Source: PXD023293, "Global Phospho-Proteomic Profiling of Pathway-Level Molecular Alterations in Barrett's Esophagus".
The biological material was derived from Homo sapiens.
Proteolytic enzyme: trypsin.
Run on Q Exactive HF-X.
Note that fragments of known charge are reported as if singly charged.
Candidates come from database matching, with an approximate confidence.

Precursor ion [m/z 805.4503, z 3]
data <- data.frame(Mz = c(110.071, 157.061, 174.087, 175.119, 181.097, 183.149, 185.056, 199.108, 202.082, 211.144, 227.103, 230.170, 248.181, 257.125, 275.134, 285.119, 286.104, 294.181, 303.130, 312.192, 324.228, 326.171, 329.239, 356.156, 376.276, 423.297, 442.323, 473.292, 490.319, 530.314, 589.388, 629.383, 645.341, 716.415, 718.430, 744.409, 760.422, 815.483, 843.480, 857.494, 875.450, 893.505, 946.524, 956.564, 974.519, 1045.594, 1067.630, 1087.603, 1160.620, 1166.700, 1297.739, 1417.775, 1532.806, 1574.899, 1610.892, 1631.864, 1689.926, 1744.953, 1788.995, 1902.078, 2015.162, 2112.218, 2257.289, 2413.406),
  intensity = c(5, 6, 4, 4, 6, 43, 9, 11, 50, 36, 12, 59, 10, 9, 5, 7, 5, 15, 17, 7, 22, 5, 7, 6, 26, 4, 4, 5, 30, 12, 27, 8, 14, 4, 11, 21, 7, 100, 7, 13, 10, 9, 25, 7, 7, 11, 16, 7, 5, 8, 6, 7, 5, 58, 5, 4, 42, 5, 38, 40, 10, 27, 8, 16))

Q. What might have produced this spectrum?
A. SNTPILVDGK(tmt)DVMPEVNK(tmt) 99%

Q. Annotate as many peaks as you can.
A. a(2)+ (174.087) | internal TP-H2O (181.097) | internal PI-CO (183.149) | b(2)-NH3+ (185.056) | internal TP (199.108) | b(2)+ (202.082) | internal PI (211.144) | internal PE (227.103) | tag ion (230.170) | a(3)+ (275.134) | b(3)-H2O+ (285.119) | b(3)-NH3+ (286.104) | internal TPI-H2O (294.181) | b(3)+ (303.130) | internal TPI (312.192) | internal PIL (324.228) | internal PEV (326.171) | y(1)+ (376.276) | internal PILV (423.297) | y(2)-NH3+ (473.292) | y(2)+ (490.319) | internal DGK(tmt) (530.314) | y(3)+ (589.388) | internal VDGK(tmt) (629.383) | internal DGK(tmt)D (645.341) | y(4)+ (718.430) | y(5)+ (815.483) | y(6)+ (946.524) | y(7)+ (1045.594) | y(8)+ (1160.620) | y(10)+ (1574.899) | y(11)+ (1689.926) | y(12)+ (1788.995) | y(13)+ (1902.078) | y(14)+ (2015.162) | y(15)+ (2112.218)

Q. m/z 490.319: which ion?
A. Assignment for m/z 490.319: y(2)+, i.e. the last 2 residues (NK), charge 1+.

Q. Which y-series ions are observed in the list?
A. y1, y2, y3, y4, y5, y6, y7, y8, y10, y11, y12, y13, y14 and y15.